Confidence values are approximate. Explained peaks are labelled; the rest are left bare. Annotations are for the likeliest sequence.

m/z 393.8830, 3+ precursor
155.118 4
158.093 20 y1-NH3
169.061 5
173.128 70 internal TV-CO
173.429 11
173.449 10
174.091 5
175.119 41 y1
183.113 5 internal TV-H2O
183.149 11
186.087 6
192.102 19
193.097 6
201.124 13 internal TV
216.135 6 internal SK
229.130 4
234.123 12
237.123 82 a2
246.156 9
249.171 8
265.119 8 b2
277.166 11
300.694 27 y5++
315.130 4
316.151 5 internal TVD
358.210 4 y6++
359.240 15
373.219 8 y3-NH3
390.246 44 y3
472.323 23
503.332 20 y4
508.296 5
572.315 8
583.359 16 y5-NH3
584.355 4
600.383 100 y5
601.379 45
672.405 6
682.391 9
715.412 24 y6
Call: TYTVDPISKR (confidence 99%)
Chemical formula: C52H86N14O17 | Calculated monoisotopic mass: 1178.6295 Da | Matched intensity: 67% | Cleavages seen: 6 of 9 | Observed mass: 1178.627 Da

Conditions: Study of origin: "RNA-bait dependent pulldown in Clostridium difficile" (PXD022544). The specimen is from Clostridioides difficile 630. Conditions of this sample: strain: 630; material: cell lysate; extract: RNA-bait pull-down eluate (streptavidin beads). Proteins were subjected to digestion with trypsin. The spectra come from Orbitrap Fusion, and fragmentation was by HCD.